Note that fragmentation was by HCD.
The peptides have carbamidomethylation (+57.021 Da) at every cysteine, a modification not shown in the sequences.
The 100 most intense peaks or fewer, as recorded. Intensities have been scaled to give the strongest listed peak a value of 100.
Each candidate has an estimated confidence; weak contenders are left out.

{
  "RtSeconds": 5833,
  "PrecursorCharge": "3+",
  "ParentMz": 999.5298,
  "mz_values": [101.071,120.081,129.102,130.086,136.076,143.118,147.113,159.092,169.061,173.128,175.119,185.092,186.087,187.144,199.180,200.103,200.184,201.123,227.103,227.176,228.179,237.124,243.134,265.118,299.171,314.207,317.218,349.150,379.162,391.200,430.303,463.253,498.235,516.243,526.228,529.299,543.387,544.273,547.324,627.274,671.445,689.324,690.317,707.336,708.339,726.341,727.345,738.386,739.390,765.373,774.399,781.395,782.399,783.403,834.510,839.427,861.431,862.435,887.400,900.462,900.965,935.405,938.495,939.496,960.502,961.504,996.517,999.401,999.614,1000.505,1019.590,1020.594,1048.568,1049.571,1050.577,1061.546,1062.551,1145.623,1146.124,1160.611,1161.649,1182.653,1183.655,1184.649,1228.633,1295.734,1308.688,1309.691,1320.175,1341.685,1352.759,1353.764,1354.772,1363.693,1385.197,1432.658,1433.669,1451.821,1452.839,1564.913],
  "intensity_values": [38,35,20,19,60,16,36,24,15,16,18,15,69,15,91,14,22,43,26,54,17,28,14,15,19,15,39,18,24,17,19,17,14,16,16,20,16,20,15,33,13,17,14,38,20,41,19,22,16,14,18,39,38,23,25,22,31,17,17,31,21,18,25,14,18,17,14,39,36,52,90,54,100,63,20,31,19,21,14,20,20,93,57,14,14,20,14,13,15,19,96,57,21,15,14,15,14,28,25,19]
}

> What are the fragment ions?
imm Q = 101.071; y1-H2O = 129.102; y1-NH3 = 130.086; imm Y = 136.076; y1 = 147.113; b2-NH3 = 169.061; b2 = 186.087; b3 = 299.171; y3 = 317.218; int(YGQ) = 349.150; int(GIYG) = 391.200; y4 = 430.303; y5 = 543.387; b6 = 544.273; int(PSQEGQ) = 627.274; y6 = 671.445; b7-H2O = 689.324; b7 = 707.336; b7+i = 708.339; y7 = 834.510; y9 = 1019.590; y9+i = 1020.594; y21^2 = 1145.623; y21^2+i = 1146.124; y10 = 1182.653; y10+i = 1183.655; y10+2i = 1184.649; y11 = 1295.734; y12 = 1352.759; y12+i = 1353.764; y12+2i = 1354.772; b14 = 1432.658; b14+i = 1433.669; y13 = 1451.821; y14 = 1564.913

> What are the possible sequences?
GQISSAYPSQEGQVLVGIYGQYQLLGIK (confidence 0.99)

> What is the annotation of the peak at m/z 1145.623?
Identity of m/z 1145.623: y21^2 - the last 21 residues (PSQEGQVLVGIYGQYQLLGIK), charge 2+.